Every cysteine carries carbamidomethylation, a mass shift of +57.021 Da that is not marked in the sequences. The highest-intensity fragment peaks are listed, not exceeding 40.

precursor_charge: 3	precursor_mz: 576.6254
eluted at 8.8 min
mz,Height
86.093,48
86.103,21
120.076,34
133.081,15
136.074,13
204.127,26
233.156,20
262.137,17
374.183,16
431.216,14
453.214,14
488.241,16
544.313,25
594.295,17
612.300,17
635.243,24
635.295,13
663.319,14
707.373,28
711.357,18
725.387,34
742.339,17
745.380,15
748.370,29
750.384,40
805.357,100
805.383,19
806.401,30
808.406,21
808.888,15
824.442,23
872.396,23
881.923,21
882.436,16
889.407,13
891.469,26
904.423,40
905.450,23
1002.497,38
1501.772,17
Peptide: YTLYALVVGLDEEDK [fairly high, 90%]
Theoretical neutral mass: 1726.8665 Da | Matched intensity: 32% | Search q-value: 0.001 | Neutral mass: 1726.854 Da
Peak labels:
immonium Y 136.074
y2 262.137
b5-H2O 594.295
b5 612.300
y5 635.243
b6-H2O 707.373
b6 725.387
y7 805.357
b7 824.442
y8 904.423

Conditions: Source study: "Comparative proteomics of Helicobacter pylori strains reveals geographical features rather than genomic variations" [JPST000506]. Recorded for this sample: organism: Helicobacter pylori. Peptides were produced with trypsin as the protease.